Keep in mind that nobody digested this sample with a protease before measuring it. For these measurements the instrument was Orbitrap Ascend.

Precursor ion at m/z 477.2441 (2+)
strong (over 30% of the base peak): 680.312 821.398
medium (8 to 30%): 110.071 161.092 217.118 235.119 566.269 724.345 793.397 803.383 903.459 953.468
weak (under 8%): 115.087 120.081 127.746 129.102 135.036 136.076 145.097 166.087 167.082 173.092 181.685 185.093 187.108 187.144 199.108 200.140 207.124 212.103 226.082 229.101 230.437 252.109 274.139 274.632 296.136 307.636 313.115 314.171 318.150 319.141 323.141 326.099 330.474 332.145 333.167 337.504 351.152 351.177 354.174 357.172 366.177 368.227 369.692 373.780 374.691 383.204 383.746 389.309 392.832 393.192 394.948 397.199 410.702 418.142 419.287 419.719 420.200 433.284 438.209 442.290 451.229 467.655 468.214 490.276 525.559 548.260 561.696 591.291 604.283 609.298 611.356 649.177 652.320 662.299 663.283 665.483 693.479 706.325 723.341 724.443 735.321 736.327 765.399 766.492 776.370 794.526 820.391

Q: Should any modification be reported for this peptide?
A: None to report.

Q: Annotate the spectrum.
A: 110.071 is imm H, 161.092 is y2, 252.109 is b2, 274.632 is b5-H2O^2+, 332.145 is b6-NH3^2+, 333.167 is b3-H2O, 351.177 is b3, 397.199 is b7^2+, 420.200 is b4-H2O, 438.209 is b4, 548.260 is b5-H2O, 566.269 is b5, 652.320 is a6, 662.299 is b6-H2O, 663.283 is b6-NH3, 680.312 is b6, 765.399 is a7, 776.370 is b7-NH3, 793.397 is b7

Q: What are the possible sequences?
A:
1) HNVSQNIAA: 99%
Probable second peptide in the scan: MPNGTPHPT [z=2] - 217.118 is y2, 229.101 is b2, 451.229 is y4, 609.298 is y6, 723.341 is y7, 735.321 is b7, 820.391 is y8